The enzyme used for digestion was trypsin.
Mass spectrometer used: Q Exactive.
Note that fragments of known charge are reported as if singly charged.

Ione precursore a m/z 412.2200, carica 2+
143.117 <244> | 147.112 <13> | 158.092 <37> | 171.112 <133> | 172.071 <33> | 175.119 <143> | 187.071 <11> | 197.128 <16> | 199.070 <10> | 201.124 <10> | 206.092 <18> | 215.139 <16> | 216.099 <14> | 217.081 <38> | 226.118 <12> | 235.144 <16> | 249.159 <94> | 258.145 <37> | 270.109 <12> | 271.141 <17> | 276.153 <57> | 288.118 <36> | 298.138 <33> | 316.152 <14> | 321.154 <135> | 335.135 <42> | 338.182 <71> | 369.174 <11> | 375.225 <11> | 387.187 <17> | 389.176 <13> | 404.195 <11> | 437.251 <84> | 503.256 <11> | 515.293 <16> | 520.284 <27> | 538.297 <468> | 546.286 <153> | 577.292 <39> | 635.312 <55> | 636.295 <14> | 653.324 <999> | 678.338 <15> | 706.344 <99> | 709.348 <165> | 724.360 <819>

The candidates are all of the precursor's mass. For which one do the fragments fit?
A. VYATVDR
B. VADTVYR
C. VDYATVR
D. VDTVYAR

B fits best. Per candidate, the matched b and y ions number 2 for A, 8 for B, 2 for C and 3 for D.

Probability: 0.99
Fragment assignments:
175.119	y(1)
338.182	y(2)
437.251	y(3)
538.297	y(4)
653.324	y(5)
724.360	y(6)
171.112	b(2)
387.187	b(4)
158.092	y(1)-NH3
321.154	y(2)-NH3
520.284	y(4)-H2O
635.312	y(5)-H2O
636.295	y(5)-NH3
706.344	y(6)-H2O
369.174	b(4)-H2O
143.117	a(2)
258.145	a(3)
187.071	int. AD
199.070	int. DT-H2O
201.124	int. TV
217.081	int. DT
270.109	int. ADT-H2O
288.118	int. ADT
298.138	int. DTV-H2O
316.152	int. DTV